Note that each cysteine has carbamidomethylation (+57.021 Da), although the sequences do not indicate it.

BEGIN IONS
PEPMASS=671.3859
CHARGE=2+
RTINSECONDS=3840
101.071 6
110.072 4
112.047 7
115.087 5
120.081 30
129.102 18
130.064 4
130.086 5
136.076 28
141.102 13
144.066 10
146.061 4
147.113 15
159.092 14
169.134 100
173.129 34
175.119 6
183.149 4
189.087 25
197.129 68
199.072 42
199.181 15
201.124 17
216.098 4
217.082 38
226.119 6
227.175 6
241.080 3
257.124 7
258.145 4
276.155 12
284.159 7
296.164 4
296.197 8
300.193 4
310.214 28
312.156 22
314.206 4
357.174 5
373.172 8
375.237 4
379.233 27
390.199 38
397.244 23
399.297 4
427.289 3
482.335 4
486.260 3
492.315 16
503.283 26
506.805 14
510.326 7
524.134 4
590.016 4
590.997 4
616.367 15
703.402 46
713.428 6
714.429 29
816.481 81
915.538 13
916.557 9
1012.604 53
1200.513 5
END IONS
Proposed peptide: DTLPVLSIINEK [99%]
PTMs: none; Chemical formula: C60H104N14O20; Share of listed intensity explained: 73%; Backbone bonds with an ion: 9 of 11; From protein: M18 family aminopeptidase (TPE_0818, S6A870)
Ions assigned:
- y1-H2O, 129.102
- y1-NH3, 130.086
- y1, 147.113
- internal-PV-CO, 169.134
- internal-LS-CO, 173.129
- a2, 189.087
- internal-PV, 197.129
- b2-H2O, 199.072
- internal-II-CO, 199.181
- internal-LS, 201.124
- b2, 217.082
- internal-II, 227.175
- y2-H2O, 258.145
- y2, 276.155
- internal-LSI-H2O, 296.197
- internal-VLS, 300.193
- internal-LPV, 310.214
- b3-H2O, 312.156
- internal-LSI, 314.206
- internal-INE, 357.174
- y3-NH3, 373.172
- y3, 390.199
- internal-PVLS, 397.244
- internal-LSII, 427.289
- y4-NH3, 486.260
- y4, 503.283
- y9^2, 506.805
- internal-PVLSI, 510.326
- y5, 616.367
- y6, 703.402
- y7, 816.481
- y9, 1012.604

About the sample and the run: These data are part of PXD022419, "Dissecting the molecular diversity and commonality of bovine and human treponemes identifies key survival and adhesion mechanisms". Experimental condition: organism: Treponema pedis; material: cell pellet. The protease here was trypsin. Measurements were performed with Q Exactive as the instrument.